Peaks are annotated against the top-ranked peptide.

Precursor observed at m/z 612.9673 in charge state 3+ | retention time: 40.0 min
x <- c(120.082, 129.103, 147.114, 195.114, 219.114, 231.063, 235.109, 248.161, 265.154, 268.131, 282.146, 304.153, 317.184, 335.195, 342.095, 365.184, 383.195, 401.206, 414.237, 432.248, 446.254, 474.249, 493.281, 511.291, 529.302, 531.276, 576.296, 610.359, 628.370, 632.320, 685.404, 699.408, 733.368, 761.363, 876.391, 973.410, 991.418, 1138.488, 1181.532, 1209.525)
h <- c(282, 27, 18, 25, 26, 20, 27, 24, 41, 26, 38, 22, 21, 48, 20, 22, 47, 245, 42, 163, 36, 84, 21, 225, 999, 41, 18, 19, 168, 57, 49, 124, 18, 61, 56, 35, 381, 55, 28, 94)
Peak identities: {"y1": 147.114, "y2": 248.161, "y3": 335.195, "y4": 432.248, "y5": 529.302, "y5++": 265.154, "y6": 628.370, "y7": 699.408, "b4": 474.249, "b5": 531.276, "b6": 632.320, "b7": 761.363, "b8": 876.391, "b9": 991.418, "b10": 1138.488, "b11": 1209.525, "y1-H2O": 129.103, "y3-H2O": 317.184, "y4-H2O": 414.237, "y5-H2O": 511.291, "y6-H2O": 610.359, "b9-H2O": 973.410, "a4": 446.254, "a7": 733.368, "a11": 1181.532, "internal-PP": 195.114, "internal-FA": 219.114, "internal-DD": 231.063, "internal-PPS": 282.146, "internal-PPST": 383.195, "F immonium": 120.082}
Call: RGPYGTEDDFAVPPSTK
ID confidence: confident, 99%
Close rivals: none found
Molecular formula: C81H121N21O28
Bonds covered: 13 of 16
Protein match: Grainyhead-like protein 1 homolog (GRHL1, Q9NZI5)
Residues: 505-521
Taxon: Homo sapiens
Order not fixed by the main ion series: R1-Y4

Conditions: The sample is from Homo sapiens. Digestion of the proteins employed trypsin. MS2 fragmentation method: HCD.